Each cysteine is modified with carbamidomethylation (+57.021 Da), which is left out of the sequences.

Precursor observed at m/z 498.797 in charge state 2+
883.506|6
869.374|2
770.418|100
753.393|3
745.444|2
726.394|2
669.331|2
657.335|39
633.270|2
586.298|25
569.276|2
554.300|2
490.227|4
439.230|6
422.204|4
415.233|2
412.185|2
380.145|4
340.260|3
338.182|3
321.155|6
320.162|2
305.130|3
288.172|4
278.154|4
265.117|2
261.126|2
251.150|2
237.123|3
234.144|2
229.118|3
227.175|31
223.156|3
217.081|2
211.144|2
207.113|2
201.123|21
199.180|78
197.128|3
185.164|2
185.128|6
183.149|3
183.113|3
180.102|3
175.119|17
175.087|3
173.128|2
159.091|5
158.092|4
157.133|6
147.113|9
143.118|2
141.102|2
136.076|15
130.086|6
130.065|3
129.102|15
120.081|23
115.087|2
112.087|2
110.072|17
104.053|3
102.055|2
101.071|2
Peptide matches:
1. LILAFTYR | 0.99
Modifications: none
Calculated monoisotopic mass: 995.5804 Da
Matched intensity: 71%
Backbone bonds with an ion: 7 of 7
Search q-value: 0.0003
Protein's organism: Mus musculus
Precursor neutral mass: 995.579 Da
Labelled peaks:
883.506|6 y7
869.374|2 ?
770.418|100 y6
753.393|3 y6-NH3
745.444|2 ?
726.394|2 ?
669.331|2 ?
657.335|39 y5
633.270|2 ?
586.298|25 y4
569.276|2 y4-NH3
554.300|2 ?
490.227|4 ?
439.230|6 y3
422.204|4 y3-NH3
415.233|2 ?
412.185|2 FTY internal
380.145|4 ?
340.260|3 b3
338.182|3 y2
321.155|6 y2-NH3
320.162|2 AFT internal
305.130|3 ?
288.172|4 ?
278.154|4 ?
265.117|2 TY internal
261.126|2 ?
251.150|2 ?
237.123|3 TY-CO internal
234.144|2 ?
229.118|3 ?
227.175|31 b2
223.156|3 ?
217.081|2 ?
211.144|2 ?
207.113|2 ?
201.123|21 ?
199.180|78 a2
197.128|3 ?
185.164|2 ?
185.128|6 LA internal
183.149|3 ?
183.113|3 ?
180.102|3 ?
175.119|17 y1
175.087|3 ?
173.128|2 ?
159.091|5 ?
158.092|4 y1-NH3
157.133|6 LA-CO internal
147.113|9 ?
143.118|2 ?
141.102|2 ?
136.076|15 imm Y
130.086|6 ?
130.065|3 ?
129.102|15 ?
120.081|23 imm F
115.087|2 ?
112.087|2 imm R-NH3
110.072|17 ?
104.053|3 ?
102.055|2 ?
101.071|2 ?

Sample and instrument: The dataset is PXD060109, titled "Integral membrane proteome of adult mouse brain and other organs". The material is from Mus musculus. Sample details: genotype: wild type; material: kidney; extract: integral membrane fraction (carbonate-extracted); time: adult. For digestion, trypsin was used.